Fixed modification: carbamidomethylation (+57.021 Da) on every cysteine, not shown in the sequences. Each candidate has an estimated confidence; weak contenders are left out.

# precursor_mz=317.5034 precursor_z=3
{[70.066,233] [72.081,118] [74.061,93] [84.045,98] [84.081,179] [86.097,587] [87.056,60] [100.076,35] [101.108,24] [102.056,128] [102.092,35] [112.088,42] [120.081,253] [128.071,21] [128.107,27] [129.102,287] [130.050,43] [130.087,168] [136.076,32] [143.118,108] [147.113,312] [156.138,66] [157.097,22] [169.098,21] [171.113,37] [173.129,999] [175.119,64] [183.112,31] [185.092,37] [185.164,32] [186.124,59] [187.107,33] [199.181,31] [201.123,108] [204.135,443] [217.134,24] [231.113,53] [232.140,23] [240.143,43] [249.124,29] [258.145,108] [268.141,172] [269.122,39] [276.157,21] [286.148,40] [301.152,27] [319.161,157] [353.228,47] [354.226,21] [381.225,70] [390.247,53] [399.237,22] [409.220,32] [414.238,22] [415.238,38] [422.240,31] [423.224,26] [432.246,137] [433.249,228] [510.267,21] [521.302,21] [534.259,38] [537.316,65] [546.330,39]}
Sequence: ERLEFEK
Estimated confidence: strong
Modifications: none
Molecular formula: C42H67N11O14
Bond coverage: 5 of 6
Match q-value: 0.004
Protein: SH3 domain-containing protein (eps-8, A0A4V6M3U0)
Precursor neutral mass: 949.488 Da
Fragment annotation:
147.11  y1
74.06  y1++
276.16  y2
423.22  y3
286.15  b2
399.24  b3
129.10  y1-H2O
130.09  y1-NH3
258.15  y2-H2O
534.26  y4-H2O
268.14  b2-H2O
269.12  b2-NH3
381.23  b3-H2O
510.27  b4-H2O
102.06  a1
84.05  imm(E-H2O)
84.08  imm(K-NH3)
86.10  imm(L/I)
101.11  imm(K)
112.09  imm(R-NH3)
120.08  imm(F)

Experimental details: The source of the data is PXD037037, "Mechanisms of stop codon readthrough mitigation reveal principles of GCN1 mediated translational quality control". The study covers Caenorhabditis elegans and Homo sapiens. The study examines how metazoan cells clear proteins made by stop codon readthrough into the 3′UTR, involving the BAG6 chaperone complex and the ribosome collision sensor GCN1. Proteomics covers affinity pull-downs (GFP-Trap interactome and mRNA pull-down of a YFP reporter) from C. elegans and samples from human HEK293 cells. Peptides were generated by digestion with trypsin. Instrument: Q Exactive HF (fragmentation by HCD).